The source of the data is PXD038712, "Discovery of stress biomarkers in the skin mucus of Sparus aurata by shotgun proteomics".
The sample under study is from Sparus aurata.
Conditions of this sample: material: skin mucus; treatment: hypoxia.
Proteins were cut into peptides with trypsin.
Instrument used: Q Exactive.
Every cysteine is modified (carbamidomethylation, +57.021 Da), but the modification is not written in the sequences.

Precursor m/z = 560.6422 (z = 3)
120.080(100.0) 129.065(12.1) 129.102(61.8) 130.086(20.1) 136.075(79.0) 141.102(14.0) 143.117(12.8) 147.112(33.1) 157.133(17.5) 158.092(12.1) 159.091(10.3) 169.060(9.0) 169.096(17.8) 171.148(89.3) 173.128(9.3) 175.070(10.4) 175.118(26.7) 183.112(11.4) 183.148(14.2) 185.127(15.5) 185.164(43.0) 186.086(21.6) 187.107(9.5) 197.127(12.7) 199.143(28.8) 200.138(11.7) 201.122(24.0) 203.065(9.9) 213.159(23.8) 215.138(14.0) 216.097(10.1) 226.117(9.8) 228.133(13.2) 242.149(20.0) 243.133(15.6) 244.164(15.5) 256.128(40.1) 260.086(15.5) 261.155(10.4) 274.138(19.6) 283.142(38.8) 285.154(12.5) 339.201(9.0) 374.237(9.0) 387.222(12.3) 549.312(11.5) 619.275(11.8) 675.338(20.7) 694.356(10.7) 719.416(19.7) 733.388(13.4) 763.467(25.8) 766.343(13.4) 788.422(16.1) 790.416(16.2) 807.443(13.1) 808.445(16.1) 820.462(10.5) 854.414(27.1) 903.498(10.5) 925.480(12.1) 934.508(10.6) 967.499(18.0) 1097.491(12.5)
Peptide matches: {"VVSSVLQLGNM(+15.99)NFKK": 0.90}
PTMs: oxidation on M11
Chemical formula: C74H126N20O22S
Precursor mass error: -1.7 ppm
Bonds covered: 4 of 14
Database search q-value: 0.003
Labelled peaks:
120.080(100.0)[imm F] 129.065(12.1)[?] 129.102(61.8)[y1-H2O] 130.086(20.1)[y1-NH3] 136.075(79.0)[?] 141.102(14.0)[?] 143.117(12.8)[?] 147.112(33.1)[y1] 157.133(17.5)[?] 158.092(12.1)[?] 159.091(10.3)[?] 169.060(9.0)[?] 169.096(17.8)[?] 171.148(89.3)[a2] 173.128(9.3)[?] 175.070(10.4)[?] 175.118(26.7)[?] 183.112(11.4)[?] 183.148(14.2)[?] 185.127(15.5)[?] 185.164(43.0)[?] 186.086(21.6)[?] 187.107(9.5)[?] 197.127(12.7)[?] 199.143(28.8)[b2] 200.138(11.7)[?] 201.122(24.0)[?] 203.065(9.9)[?] 213.159(23.8)[?] 215.138(14.0)[?] 216.097(10.1)[?] 226.117(9.8)[?] 228.133(13.2)[?] 242.149(20.0)[?] 243.133(15.6)[?] 244.164(15.5)[?] 256.128(40.1)[internal VSS-H2O] 260.086(15.5)[?] 261.155(10.4)[?] 274.138(19.6)[internal VSS] 283.142(38.8)[?] 285.154(12.5)[internal LGN] 339.201(9.0)[?] 374.237(9.0)[?] 387.222(12.3)[internal SSVL] 549.312(11.5)[?] 619.275(11.8)[?] 675.338(20.7)[?] 694.356(10.7)[?] 719.416(19.7)[?] 733.388(13.4)[?] 763.467(25.8)[?] 766.343(13.4)[?] 788.422(16.1)[?] 790.416(16.2)[y7-CH4SO] 807.443(13.1)[?] 808.445(16.1)[?] 820.462(10.5)[?] 854.414(27.1)[y7] 903.498(10.5)[?] 925.480(12.1)[?] 934.508(10.6)[?] 967.499(18.0)[y8] 1097.491(12.5)[?]